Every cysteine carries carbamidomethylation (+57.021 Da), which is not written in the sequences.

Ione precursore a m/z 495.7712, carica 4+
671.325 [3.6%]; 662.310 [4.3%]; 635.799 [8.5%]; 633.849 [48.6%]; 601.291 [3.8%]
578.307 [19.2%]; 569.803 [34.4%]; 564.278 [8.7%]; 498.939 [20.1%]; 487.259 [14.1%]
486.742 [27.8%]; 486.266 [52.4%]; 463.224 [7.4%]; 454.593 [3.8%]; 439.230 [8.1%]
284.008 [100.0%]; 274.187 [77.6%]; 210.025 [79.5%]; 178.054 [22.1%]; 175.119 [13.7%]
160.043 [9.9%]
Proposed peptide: NREGLRPSVEKIDPDVR - 0.90
Modified residues: none
Elemental formula: C83H142N28O28
Calculated mass: 1979.0548 Da
Mass error: +0.4 ppm
Share of listed intensity explained: 44%
Bond coverage: 6 of 16
From protein: Ribosomal RNA large subunit methyltransferase K/L (rlmL, Q88L39)
Precursor neutral mass: 1979.056 Da
Order taken from the database: N1-E10, P14-D15
Peak assignments:
671.325 [3.6%] none; 662.310 [4.3%] none; 635.799 [8.5%] none; 633.849 [48.6%] b11²⁺; 601.291 [3.8%] y5
578.307 [19.2%] none; 569.803 [34.4%] b10²⁺; 564.278 [8.7%] none; 498.939 [20.1%] b13³⁺; 487.259 [14.1%] none
486.742 [27.8%] none; 486.266 [52.4%] y4; 463.224 [7.4%] none; 454.593 [3.8%] none; 439.230 [8.1%] none
284.008 [100.0%] none; 274.187 [77.6%] y2; 210.025 [79.5%] none; 178.054 [22.1%] none; 175.119 [13.7%] y1
160.043 [9.9%] none

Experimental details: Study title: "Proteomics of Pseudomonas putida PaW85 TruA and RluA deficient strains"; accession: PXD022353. Sample origin: Pseudomonas putida KT2440. The sample: strain: PaW85 (KT2440 isogenic); material: whole cells; genotype: wild type; medium: M9 glucose + casamino acids; time: mid-log phase. Proteolysis: trypsin. Analysis was carried out on LTQ Orbitrap XL.